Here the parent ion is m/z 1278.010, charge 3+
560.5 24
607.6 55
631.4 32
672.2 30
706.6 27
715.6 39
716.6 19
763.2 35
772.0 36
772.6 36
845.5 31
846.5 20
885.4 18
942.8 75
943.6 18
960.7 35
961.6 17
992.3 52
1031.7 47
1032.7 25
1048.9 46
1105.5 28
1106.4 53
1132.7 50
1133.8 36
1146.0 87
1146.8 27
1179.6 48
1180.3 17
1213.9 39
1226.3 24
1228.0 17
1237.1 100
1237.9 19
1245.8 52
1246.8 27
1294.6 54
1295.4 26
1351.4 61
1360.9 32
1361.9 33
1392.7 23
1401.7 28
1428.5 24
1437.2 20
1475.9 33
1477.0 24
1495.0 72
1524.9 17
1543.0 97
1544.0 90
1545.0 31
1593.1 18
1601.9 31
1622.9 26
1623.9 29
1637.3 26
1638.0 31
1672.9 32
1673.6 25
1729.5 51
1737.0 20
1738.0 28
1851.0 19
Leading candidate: [TMT6plex]-K[TMT6plex]EPVGEDESIPEDVLNFDDLTADTLAALK[TMT6plex]
P(correct): 99%
Not ruled out: nothing close
Modifications: a TMT 6/10/11-plex tag on the N-terminus, a TMT 6/10/11-plex tag on K1 and a TMT 6/10/11-plex tag on K29
Calculated mass: 3831.0286 Da
Bond coverage: 18 of 28
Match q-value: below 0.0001
Protein's organism: Rattus norvegicus
Observed mass: 3831.008 Da
Fragment assignments: y3 = 560.5 | b7^2 = 607.6 | y4 = 631.4 | b8^2 = 672.2 | b9^2 = 715.6 | b10^2 = 772.0 | y6 = 845.5 | y6 isotope = 846.5 | b12^2 = 885.4 | b13^2 = 942.8 | y7-NH3 = 943.6 | y7 = 960.7 | y7 isotope = 961.6 | b14^2 = 992.3 | y8 = 1031.7 | b15^2 = 1048.9 | b16^2 = 1105.5 | y9 = 1132.7 | y9 isotope = 1133.8 | y19^2 = 1146.0 | b17^2 = 1179.6 | b7 = 1213.9 | b18^2 = 1237.1 | y10 = 1245.8 | y10 isotope = 1246.8 | b19^2 = 1294.6 | y11 = 1360.9 | y11 isotope = 1361.9 | y12 = 1475.9 | y12 isotope = 1477.0 | b10-H2O = 1524.9 | b10 = 1543.0 | b10 isotope = 1544.0 | y13 = 1622.9 | b26^2 = 1637.3 | y14 = 1737.0

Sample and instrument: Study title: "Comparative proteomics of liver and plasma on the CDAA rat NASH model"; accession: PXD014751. Source species: Rattus norvegicus. Peptides were produced with trypsin as the protease. Which instrument and fragmentation? Orbitrap Fusion Lumos and CID. The fragment scans are low resolution (about ±0.5 m/z).